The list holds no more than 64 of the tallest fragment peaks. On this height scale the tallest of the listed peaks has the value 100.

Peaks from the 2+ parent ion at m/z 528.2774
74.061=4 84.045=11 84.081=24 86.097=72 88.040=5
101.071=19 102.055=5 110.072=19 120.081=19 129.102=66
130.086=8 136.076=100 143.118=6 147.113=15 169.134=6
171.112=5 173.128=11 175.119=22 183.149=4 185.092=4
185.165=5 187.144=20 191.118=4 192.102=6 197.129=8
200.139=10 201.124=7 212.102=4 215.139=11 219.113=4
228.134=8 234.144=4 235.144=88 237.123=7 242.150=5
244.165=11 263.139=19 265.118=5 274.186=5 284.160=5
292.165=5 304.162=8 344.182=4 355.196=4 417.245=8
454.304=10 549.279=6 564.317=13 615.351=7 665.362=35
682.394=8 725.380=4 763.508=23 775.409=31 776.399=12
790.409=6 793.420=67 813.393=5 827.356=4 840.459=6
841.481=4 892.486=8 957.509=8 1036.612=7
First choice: YVQTFLER
Conf.: near certain
Modified residues: none
Theoretical neutral mass: 1054.5447 Da
Error: -4.3 ppm
Intensity explained: 59%
Cleavages seen: 7 of 7
Neutral mass: 1054.540 Da
Residues whose order the peaks leave open: none
Interpreted peaks:
m/z 136.076: immonium Y
m/z 235.144: a2
m/z 86.097: immonium L/I
m/z 793.420: y6
m/z 665.362: y5
m/z 775.409: y6-H2O
m/z 175.119: y1
m/z 263.139: b2
m/z 101.071: immonium Q
m/z 120.081: immonium F
m/z 564.317: y4
m/z 776.399: y6-NH3
m/z 84.045: immonium E-H2O
m/z 200.139: internal VQ-CO
m/z 304.162: y2
m/z 417.245: y3
m/z 892.486: y7
m/z 228.134: internal VQ
m/z 102.055: immonium E
m/z 74.061: immonium T

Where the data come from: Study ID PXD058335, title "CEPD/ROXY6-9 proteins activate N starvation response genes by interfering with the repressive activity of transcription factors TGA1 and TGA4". The sample analysed here came from Arabidopsis thaliana. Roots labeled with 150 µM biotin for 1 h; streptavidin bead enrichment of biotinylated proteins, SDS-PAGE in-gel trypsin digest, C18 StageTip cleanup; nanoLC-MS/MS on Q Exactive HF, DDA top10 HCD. Experimental condition: strain: Col-0; material: root; treatment: biotin 150 µM, 1 h; extract: streptavidin pull-down of biotinylated proteins. Proteolysis: trypsin. Instrument = Q Exactive HF. Fragment peaks have been charge-reduced to 1+ wherever their charge could be determined.